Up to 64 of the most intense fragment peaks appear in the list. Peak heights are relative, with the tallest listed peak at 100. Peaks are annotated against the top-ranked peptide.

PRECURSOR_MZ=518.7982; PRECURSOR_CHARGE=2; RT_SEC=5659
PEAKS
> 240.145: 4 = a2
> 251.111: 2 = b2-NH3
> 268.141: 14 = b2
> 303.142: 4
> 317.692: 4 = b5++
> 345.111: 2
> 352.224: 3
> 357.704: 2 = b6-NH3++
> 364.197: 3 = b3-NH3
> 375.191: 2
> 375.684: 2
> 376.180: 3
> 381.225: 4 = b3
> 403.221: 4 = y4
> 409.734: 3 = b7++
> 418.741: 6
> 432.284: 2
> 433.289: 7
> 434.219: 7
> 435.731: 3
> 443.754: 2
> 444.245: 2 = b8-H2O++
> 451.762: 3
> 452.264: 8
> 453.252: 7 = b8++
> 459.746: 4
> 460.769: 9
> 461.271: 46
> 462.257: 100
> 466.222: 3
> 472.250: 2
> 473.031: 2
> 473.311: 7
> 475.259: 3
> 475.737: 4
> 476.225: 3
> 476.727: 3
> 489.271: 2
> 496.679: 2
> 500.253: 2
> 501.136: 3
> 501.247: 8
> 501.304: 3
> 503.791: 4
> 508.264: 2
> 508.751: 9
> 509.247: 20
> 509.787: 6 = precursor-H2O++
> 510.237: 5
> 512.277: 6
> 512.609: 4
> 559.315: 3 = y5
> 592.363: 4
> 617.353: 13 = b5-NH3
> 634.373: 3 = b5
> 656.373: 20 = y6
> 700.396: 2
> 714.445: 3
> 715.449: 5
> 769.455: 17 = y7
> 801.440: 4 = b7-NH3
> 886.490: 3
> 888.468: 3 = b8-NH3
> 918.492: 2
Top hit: (-17.03)-QRLPRPSSL (0.99)
Modifications: cyclisation to pyroglutamate on the N-terminus
Theoretical neutral mass: 1035.5825 Da
Mass error: -0.7 ppm
Explained intensity: 27%
Cleavages seen: 6 of 8
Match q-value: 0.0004
Protein: Fermitin family homolog 3 (FERMT3, Q86UX7)
Location: 211-219
Protein's organism: Homo sapiens
Order not fixed by the main ion series: Q1-R2, P6-S7

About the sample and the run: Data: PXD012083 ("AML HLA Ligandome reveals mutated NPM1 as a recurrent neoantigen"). Material from Homo sapiens was analysed. The sample: material: peripheral blood mononuclear cells; clinical group: acute myeloid leukemia; extract: HLA-bound peptides (immunoprecipitation). Protease treatment was omitted before the peptides were measured. Peptide fragmentation: CID.